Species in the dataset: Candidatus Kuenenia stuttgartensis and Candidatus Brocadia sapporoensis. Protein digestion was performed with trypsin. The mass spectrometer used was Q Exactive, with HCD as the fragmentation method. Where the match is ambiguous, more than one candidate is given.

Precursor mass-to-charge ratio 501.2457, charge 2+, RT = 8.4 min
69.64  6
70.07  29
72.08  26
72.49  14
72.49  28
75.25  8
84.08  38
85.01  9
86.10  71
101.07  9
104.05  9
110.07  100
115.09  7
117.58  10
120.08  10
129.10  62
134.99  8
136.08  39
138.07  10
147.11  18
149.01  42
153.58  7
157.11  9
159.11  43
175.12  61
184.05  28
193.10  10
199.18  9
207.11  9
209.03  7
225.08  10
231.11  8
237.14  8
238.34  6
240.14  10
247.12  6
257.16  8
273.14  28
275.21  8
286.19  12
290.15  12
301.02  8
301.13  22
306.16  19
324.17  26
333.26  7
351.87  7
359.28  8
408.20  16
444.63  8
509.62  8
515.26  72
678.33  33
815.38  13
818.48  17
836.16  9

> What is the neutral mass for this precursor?
1000.477 Da, found by subtracting 1.00728 from the m/z and multiplying the difference by 2.

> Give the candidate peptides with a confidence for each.
1) SVHYPQDR [probable]

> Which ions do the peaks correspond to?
{"imm. P": 70.07, "imm. V": 72.08, "imm. Q": 101.07, "imm. H": 110.07, "imm. Y": 136.08, "y1-H2O": 157.11, "a2": 159.11, "y1": 175.12, "internal-VH": 237.14, "internal-HY-CO": 273.14, "y2": 290.15, "internal-HY": 301.13, "b3-H2O": 306.16, "b3": 324.17, "y6 2+": 408.20, "y4": 515.26, "y5": 678.33, "y6": 815.38}

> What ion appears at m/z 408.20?
m/z: 408.20 | Ion: y6 2+ | Description: the last 6 residues (HYPQDR), charge 2+

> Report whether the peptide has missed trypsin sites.
The peptide contains none.

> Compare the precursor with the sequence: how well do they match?
Theoretical m/z 501.2436; mass error +4.2 ppm.